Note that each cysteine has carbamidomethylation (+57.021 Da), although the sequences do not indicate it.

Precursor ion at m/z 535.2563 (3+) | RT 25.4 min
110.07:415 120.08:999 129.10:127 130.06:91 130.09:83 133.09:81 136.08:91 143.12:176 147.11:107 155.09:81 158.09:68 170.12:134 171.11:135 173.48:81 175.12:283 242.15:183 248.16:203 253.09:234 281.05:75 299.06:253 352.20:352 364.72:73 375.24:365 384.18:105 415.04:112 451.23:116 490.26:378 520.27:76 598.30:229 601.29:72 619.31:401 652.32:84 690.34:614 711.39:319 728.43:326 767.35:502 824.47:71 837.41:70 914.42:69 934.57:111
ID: HK[hydroxyisobutyryl]WNDFAEDSLR (0.90)
Mods: hydroxyisobutyrylation on K2; Mass error: +2.7 ppm; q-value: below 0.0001
Peaks accounted for: y1 = 175.12, y3 = 375.24, y4 = 490.26, y5 = 619.31, y6 = 690.34, y7 = 837.41, b2 = 352.20, b4 = 652.32, b5 = 767.35, b5^2 = 384.18, b6 = 914.42, y1-17 = 158.09, y5-18 = 601.29, b3-18 = 520.27, Imm-H = 110.07, Imm-F = 120.08

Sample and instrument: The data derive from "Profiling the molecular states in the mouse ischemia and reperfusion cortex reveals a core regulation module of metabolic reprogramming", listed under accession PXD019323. The origin of the sample is Mus musculus. Peptides were produced with trypsin as the protease. Setup: Q Exactive Plus, HCD.